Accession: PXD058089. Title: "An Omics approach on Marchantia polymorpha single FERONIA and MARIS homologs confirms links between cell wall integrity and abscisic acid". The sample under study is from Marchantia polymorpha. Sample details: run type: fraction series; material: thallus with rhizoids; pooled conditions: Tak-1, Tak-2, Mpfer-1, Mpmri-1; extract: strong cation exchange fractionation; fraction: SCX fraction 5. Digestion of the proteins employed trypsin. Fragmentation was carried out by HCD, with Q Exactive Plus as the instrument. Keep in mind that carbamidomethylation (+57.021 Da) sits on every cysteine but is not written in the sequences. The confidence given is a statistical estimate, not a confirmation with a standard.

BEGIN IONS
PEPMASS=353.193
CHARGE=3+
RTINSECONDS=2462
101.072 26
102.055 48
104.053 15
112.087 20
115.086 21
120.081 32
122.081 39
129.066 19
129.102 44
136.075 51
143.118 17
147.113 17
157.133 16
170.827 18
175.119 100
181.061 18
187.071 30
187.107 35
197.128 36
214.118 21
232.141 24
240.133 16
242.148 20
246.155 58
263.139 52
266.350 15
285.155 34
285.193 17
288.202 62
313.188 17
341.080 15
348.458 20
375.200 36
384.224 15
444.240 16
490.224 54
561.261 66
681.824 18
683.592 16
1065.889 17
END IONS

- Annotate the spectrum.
  - y1 +R, 175.119
- y2 +A, 246.155
- y3 +E, 375.200
- y4 +D, 490.224
- y5 +A, 561.261
- b3 +VAA, 242.148
- b4 +A, 313.188
- b5 +A, 384.224
- a2, 143.118
- a4, 285.193
- internal AAA, 214.118
- internal AAAA, 285.155
- immonium E, 102.055
- immonium R-NH3, 112.087

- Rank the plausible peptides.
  {"VAAAALADEAR": "99%"}

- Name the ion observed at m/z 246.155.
  m/z 246.155: y2, the last 2 residues (AR), charge 1+.

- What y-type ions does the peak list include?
  y1, y2, y3, y4 and y5.

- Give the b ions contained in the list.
  b3, b4 and b5.

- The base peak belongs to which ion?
  The peak at m/z 175.119 is the ion y1, which here means the last residue (R), charge 1+.